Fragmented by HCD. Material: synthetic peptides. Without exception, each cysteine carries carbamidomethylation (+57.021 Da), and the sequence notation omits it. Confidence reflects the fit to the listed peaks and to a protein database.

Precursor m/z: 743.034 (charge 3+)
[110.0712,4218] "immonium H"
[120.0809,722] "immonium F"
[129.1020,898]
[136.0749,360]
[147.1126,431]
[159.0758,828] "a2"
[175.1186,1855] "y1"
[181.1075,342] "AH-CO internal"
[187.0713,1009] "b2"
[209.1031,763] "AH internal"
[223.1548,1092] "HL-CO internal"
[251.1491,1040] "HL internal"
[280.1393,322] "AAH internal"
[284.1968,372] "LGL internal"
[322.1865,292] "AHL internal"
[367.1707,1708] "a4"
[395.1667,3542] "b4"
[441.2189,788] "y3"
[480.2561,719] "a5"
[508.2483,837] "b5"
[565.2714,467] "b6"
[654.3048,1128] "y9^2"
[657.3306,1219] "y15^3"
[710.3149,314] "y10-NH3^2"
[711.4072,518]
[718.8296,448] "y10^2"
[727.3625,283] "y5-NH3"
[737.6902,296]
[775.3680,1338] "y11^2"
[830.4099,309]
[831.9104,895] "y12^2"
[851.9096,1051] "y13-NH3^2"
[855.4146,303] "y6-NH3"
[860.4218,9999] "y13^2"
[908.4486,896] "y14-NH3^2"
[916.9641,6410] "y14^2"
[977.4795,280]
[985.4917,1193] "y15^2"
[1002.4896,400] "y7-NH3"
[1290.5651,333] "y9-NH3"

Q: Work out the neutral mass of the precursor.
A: 2226.080 Da, calculated as (m/z − 1.00728) × 3.

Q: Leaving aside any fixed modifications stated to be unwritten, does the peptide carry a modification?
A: No, nothing to report.

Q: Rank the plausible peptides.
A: {"DAAHLGLLECQFQFRHER": "99%"}